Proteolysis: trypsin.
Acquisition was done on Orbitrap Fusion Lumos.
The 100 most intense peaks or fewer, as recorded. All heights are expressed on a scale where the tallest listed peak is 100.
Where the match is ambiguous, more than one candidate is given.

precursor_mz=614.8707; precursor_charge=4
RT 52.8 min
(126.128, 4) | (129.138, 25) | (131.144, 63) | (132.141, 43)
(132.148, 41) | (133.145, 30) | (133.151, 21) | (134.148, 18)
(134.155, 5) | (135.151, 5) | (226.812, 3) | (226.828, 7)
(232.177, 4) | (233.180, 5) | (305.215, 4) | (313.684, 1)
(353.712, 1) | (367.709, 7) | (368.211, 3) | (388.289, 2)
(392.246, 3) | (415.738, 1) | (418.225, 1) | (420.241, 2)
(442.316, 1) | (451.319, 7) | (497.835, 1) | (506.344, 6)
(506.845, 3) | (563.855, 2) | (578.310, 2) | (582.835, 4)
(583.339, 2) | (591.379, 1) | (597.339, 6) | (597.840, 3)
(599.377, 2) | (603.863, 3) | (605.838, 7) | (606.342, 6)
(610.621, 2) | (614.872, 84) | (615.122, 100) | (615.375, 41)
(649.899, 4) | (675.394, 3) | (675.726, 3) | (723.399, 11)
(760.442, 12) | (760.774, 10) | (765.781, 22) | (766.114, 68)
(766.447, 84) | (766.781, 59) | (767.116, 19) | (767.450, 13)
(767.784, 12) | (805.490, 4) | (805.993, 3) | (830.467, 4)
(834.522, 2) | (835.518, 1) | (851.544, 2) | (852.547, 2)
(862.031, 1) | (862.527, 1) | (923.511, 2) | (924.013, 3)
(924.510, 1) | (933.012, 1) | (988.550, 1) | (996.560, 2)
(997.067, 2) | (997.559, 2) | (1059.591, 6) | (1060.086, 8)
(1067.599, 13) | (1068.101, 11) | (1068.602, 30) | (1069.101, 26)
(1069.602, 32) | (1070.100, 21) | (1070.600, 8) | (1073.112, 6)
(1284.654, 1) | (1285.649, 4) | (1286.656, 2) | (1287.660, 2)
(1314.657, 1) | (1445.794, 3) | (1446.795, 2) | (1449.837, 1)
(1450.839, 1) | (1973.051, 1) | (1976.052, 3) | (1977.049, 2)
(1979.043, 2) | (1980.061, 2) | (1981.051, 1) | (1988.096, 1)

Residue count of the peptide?
A total of 14 residues.

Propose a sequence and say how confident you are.
(tmtpro)-SGERLPTLTADQK(tmtpro)K(tmtpro) 0.99

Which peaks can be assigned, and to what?
126.128 = reporter ion, 129.138 = reporter ion, 131.144 = reporter ion, 132.141 = reporter ion, 132.148 = reporter ion, 133.145 = reporter ion, 133.151 = reporter ion, 134.148 = reporter ion, 134.155 = reporter ion, 135.151 = reporter ion, 305.215 = cleaved tag, 367.709 = b4²⁺, 368.211 = b4²⁺ iso1, 392.246 = b1, 415.738 = b5-NH3²⁺, 442.316 = y2²⁺, 451.319 = y1, 497.835 = y3-NH3²⁺, 506.344 = y3²⁺, 506.845 = y3²⁺ iso1, 563.855 = y4²⁺, 578.310 = b3, 599.377 = y5²⁺, 614.872 = precursor⁴⁺, 615.122 = precursor⁴⁺ iso1, 615.375 = precursor⁴⁺ iso2, 649.899 = y6²⁺, 723.399 = b11²⁺, 805.490 = y9²⁺, 805.993 = y9²⁺ iso1, 830.467 = b5-NH3, 862.031 = y10²⁺, 862.527 = y10²⁺ iso1, 1445.794 = b11, 1446.795 = b11 iso1

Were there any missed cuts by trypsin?
n = 2; after R4 and K13.